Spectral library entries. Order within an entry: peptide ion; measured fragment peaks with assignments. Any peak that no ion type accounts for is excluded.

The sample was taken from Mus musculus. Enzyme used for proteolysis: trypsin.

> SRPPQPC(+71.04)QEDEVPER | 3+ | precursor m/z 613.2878
[101.071,0.07] imm Q
[102.055,0.05] imm E
[175.119,0.25] y1
[226.118,0.05] internal PQ
[227.114,0.30] b2-NH3
[244.111,0.21] internal PC(+71.04)-CO
[244.139,0.23] b2
[272.106,0.13] internal PC(+71.04)
[283.656,0.07] b5++
[323.171,0.09] internal PPQ
[332.182,0.05] b6++
[341.192,0.10] b3
[384.188,0.10] y3-NH3
[400.166,0.06] internal QPC(+71.04)
[401.214,0.45] y3
[419.206,0.09] b7++
[483.233,0.06] b8++
[492.226,0.04] y8-H2O++
[500.282,0.19] y4
[529.204,0.05] internal PC(+71.04)QE
[538.309,0.33] a5
[566.304,1.00] b5
[611.315,0.05] y5-H2O
[628.266,0.08] y10-NH3++
[629.327,0.22] y5
[636.779,0.20] y10++
[644.232,0.06] internal PC(+71.04)QED
[744.351,0.32] y6
[797.859,0.11] y13++
[837.399,0.07] b7
[855.384,0.05] y7-H2O
[873.393,0.29] y7
[965.451,0.06] b8
[983.443,0.05] y8-H2O
[984.430,0.11] y8-NH3
[1001.451,0.25] y8
[1175.495,0.09] y9
[1272.550,0.15] y10
Confidence: 90%

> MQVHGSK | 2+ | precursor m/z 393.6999
[101.071,0.11] imm Q
[104.053,1.00] imm M
[110.072,0.49] imm H
[129.102,0.71] y1-H2O
[130.086,0.29] y1-NH3
[147.113,0.37] y1
[195.087,0.12] internal HG
[234.145,0.07] y2
[237.135,0.16] internal VH
[243.080,0.13] b2-NH3
[260.106,0.38] b2
[291.166,0.36] y3
[319.175,0.08] y6-H2O++
[319.667,0.15] y6-NH3++
[328.179,0.05] y6++
[365.194,0.07] internal QVH
[410.215,0.09] y4-H2O
[428.225,0.42] y4
[527.294,0.60] y5
[637.342,0.13] y6-H2O
[638.326,0.34] y6-NH3
[655.352,0.39] y6
Confidence: 99%

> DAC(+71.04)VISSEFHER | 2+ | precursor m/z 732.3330
[110.072,0.05] imm H
[120.081,0.03] imm F
[159.077,0.07] a2
[175.119,0.14] y1
[185.164,0.04] internal VI-CO
[187.071,0.08] b2
[201.122,0.03] internal IS
[213.159,0.03] internal VI
[246.091,0.02] internal AC(+71.04)
[246.126,0.12] internal C(+71.04)V-CO
[274.121,0.10] internal C(+71.04)V
[304.161,0.07] y2
[333.122,0.06] a3
[361.117,0.46] b3
[387.205,0.02] internal C(+71.04)VI
[424.192,0.03] y3-NH3
[441.220,0.07] y3
[460.185,0.09] b4
[502.744,0.03] y8++
[552.279,0.02] y9++
[571.262,0.02] y4-NH3
[573.268,0.02] b5
[588.290,0.12] y4
[639.299,0.07] y10++
[717.331,0.06] y5
[723.328,0.02] parent-H2O++
[804.363,0.22] y6
[891.394,0.87] y7
[986.470,0.04] y8-H2O
[987.461,0.04] y8-NH3
[1004.479,1.00] y8
[1085.531,0.02] y9-H2O
[1103.547,0.34] y9
[1277.594,0.04] y10
Confidence: 90%